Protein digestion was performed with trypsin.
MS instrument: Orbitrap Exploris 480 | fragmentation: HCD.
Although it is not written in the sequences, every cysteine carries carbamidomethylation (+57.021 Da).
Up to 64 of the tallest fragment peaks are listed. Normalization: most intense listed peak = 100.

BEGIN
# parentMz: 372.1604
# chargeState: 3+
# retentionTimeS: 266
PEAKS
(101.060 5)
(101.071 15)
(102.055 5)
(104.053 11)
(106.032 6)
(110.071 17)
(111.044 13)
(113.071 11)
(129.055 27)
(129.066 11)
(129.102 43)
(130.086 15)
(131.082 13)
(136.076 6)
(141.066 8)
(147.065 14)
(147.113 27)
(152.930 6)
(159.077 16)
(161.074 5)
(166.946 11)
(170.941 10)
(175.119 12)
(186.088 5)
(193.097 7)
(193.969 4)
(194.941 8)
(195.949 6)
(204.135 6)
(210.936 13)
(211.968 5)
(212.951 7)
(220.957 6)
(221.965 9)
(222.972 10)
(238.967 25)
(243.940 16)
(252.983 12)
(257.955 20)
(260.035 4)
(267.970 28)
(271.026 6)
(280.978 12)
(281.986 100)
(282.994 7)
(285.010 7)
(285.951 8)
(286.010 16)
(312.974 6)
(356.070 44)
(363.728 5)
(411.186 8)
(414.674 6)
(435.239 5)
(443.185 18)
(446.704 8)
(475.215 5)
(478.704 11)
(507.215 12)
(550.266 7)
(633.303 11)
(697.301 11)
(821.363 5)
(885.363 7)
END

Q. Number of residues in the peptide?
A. 10 residues.

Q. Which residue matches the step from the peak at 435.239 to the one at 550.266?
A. Peak-to-peak difference 115.027; matches aspartate (D), residue mass 115.027.

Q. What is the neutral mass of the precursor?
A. 1113.459 Da [(m/z − 1.00728) × 3].

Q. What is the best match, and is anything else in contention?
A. TGAGMM[Oxidation]DCKK
Confidence in the match: strong, 95%

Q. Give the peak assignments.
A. 104.053 [M immonium], 129.102 [y1-H2O], 130.086 [y1-NH3], 131.082 [a2], 141.066 [b2-H2O], 147.113 [y1], 159.077 [b2], 186.088 [internal GAG], 411.186 [y7-CH4SO++], 414.674 [y6++], 435.239 [y3], 443.185 [y7++], 446.704 [y8-CH4SO++], 475.215 [y9-CH4SO++], 478.704 [y8++], 507.215 [y9++], 550.266 [y4], 633.303 [y5-CH4SO], 697.301 [y5], 821.363 [y7-CH4SO], 885.363 [y7]

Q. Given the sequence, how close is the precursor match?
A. Computed m/z 372.1612, giving -2.1 ppm error.